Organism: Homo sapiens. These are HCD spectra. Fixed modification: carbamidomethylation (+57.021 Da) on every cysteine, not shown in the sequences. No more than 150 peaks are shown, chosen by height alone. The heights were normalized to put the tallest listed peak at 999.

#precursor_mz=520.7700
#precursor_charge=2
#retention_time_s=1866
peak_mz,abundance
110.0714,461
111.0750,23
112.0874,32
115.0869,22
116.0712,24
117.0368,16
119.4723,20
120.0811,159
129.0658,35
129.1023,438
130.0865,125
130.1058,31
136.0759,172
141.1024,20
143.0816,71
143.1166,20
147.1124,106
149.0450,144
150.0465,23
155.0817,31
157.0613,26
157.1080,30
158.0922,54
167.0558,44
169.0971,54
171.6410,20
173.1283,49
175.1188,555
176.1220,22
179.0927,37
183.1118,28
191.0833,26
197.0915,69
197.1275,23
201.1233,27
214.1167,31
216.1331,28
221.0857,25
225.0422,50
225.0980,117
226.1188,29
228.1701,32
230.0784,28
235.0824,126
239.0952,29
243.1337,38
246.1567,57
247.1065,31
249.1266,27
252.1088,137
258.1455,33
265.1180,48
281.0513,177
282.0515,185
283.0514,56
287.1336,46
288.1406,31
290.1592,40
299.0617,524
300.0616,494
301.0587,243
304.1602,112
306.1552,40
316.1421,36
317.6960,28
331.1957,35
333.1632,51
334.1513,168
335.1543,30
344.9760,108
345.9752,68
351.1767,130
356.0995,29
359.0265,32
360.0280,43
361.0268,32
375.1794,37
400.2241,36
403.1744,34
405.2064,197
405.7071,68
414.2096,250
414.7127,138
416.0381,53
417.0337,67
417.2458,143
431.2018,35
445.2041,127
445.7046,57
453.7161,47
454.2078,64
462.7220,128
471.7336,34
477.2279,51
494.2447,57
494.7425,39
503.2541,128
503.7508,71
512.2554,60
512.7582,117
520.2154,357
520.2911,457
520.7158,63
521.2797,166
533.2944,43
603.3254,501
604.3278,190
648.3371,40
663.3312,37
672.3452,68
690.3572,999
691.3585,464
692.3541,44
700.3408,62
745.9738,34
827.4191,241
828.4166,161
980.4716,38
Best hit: VNHSWIER, probability 90%
Formula: C46H69N15O13
Calculated monoisotopic mass: 1039.5199 Da
Explained intensity: 45%
Protein match: La-related protein 7 (LARP7, Q4G0J3)
Residues: 136-143
Species: Homo sapiens
Residues whose order the peaks leave open: V1-N2
Ions assigned: 110.0714 [imm. H], 111.0750 [imm. H iso1], 112.0874 [imm. R-NH3], 157.1080 [y1-H2O+], 158.0922 [y1-NH3+], 175.1188 [y1+], 176.1220 [y1+ iso1], 197.0915 [b2-NH3+], 214.1167 [b2+], 225.0980 [internal HS], 243.1337 [internal IE], 252.1088 [internal NH], 287.1336 [y2-NH3+], 304.1602 [y2+], 333.1632 [b3-H2O+], 334.1513 [b3-NH3+], 335.1543 [b3-NH3+ iso1], 351.1767 [b3+], 400.2241 [y3-NH3+], 405.2064 [y6-H2O++], 405.7071 [y6-H2O++ iso1], 414.2096 [y6++], 414.7127 [y6++ iso1], 417.2458 [y3+], 462.7220 [y7-NH3++], 512.2554 [p-NH3++], 603.3254 [y4+], 604.3278 [y4+ iso1], 672.3452 [y5-H2O+], 690.3572 [y5+], 691.3585 [y5+ iso1], 827.4191 [y6+], 828.4166 [y6+ iso1]